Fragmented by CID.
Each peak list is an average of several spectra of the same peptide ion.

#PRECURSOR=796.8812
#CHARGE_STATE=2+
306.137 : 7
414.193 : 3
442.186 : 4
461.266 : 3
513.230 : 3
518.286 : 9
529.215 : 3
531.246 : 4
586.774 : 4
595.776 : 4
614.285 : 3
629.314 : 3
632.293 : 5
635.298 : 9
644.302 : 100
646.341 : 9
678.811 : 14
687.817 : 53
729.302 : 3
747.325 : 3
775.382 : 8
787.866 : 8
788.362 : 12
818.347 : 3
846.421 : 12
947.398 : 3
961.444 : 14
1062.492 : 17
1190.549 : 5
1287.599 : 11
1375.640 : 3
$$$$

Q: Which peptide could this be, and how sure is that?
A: AFSPQTDAEQGGGSLK
Posterior probability: 99%

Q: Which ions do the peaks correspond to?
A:
- 306.14: b(3)
- 414.19: int. SPQT
- 442.19: int. PQTD
- 461.27: y(5)
- 513.23: int. PQTDA
- 518.29: y(6)
- 531.25: b(5)
- 586.77: y(12)-18^2
- 595.78: y(12)^2
- 614.29: b(6)-18
- 629.31: y(7)-17
- 632.29: b(6)
- 635.30: y(13)-18^2
- 644.30: y(13)^2
- 646.34: y(7)
- 678.81: y(14)-18^2
- 687.82: y(14)^2
- 729.30: b(7)-18
- 747.33: b(7)
- 775.38: y(8)
- 787.87: precursor-18^2
- 788.36: precursor-17^2
- 818.35: b(8)
- 846.42: y(9)
- 947.40: b(9)
- 961.44: y(10)
- 1062.49: y(11)
- 1190.55: y(12)
- 1287.60: y(13)

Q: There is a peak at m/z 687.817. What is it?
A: You are looking at y(14)^2 at m/z 687.817, which corresponds to the last 14 residues (SPQTDAEQGGGSLK), charge 2+.

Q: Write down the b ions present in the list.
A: b3, b5, b6, b7, b8 and b9.